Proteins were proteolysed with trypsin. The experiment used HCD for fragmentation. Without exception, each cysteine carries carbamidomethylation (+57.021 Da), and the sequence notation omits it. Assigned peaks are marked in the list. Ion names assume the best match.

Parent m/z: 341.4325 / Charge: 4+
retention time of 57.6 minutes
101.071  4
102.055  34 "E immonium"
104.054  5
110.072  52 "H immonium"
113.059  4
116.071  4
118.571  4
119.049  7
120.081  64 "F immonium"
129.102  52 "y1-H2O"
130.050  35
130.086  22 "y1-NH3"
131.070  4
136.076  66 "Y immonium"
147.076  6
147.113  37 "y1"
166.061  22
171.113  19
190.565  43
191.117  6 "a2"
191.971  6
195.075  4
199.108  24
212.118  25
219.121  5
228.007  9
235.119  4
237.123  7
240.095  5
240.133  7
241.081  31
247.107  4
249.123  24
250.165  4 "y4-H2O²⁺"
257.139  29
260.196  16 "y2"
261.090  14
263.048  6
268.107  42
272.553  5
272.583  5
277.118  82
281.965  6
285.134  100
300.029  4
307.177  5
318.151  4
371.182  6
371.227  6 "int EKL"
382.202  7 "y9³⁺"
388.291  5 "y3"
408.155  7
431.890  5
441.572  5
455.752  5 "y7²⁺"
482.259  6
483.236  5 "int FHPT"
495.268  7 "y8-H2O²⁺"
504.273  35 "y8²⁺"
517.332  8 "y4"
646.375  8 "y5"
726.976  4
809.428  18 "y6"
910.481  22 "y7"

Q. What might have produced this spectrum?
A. AFHPTYEEKLK 99%

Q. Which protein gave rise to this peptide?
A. Golgi resident protein GCP60 (ACBD3, Q9H3P7), residues 101 to 111.

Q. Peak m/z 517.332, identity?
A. The ion observed at m/z 517.332 is y4. It represents the last 4 residues (EKLK), charge 1+.

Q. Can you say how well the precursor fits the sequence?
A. We calculate m/z 341.4318, so the error is +2.2 ppm.

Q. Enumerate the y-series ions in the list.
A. y1, y2, y3, y4, y5, y6, y7, y8 and y9.